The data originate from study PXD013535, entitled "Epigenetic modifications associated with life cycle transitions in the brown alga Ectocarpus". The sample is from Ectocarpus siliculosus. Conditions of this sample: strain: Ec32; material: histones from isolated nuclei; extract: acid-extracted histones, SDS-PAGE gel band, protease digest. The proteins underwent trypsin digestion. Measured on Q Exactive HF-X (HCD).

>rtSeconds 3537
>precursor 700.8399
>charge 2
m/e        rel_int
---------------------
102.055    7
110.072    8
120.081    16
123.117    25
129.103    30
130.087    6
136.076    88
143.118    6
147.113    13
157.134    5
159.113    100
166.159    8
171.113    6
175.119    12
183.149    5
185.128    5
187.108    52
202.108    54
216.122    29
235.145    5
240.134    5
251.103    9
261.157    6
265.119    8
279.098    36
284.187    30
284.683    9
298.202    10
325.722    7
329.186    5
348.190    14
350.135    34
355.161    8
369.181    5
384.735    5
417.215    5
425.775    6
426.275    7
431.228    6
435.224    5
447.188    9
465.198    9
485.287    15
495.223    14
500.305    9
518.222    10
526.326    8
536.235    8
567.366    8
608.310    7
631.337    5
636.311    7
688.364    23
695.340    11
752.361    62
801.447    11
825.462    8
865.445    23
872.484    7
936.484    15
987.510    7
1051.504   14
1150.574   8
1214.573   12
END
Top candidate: SVYDALGSIM(+15.99)SNK [99%]
Modifications: oxidation on M10
Calculated monoisotopic mass: 1399.6653 Da
Explained intensity: 67%
Bond coverage: 11 of 12
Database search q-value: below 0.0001
From protein: Serine hydroxymethyltransferase (SHMT2, D8LUA3)
Position in protein: 63-75
Neutral mass: 1399.665 Da
Ions assigned: y1-H2O 129.10, y1-NH3 130.09, imm. Y 136.08, internal LG-CO 143.12, y1 147.11, internal AL-CO 157.13, a2 159.11, internal LG 171.11, internal AL 185.13, b2 187.11, internal YD-CO 251.10, y2 261.16, internal YD 279.10, y3 348.19, internal YDA 350.14, y4-CH4SO 431.23, b4-H2O 447.19, b4 465.20, y4 495.22, b5-H2O 518.22, b5 536.24, y5 608.31, y6-CH4SO 631.34, y7-CH4SO 688.36, y6 695.34, y7 752.36, y8-CH4SO 801.45, y8 865.45, y9-CH4SO 872.48, y9 936.48, y10-CH4SO 987.51, y10 1051.50, y11-CH4SO 1150.57, y11 1214.57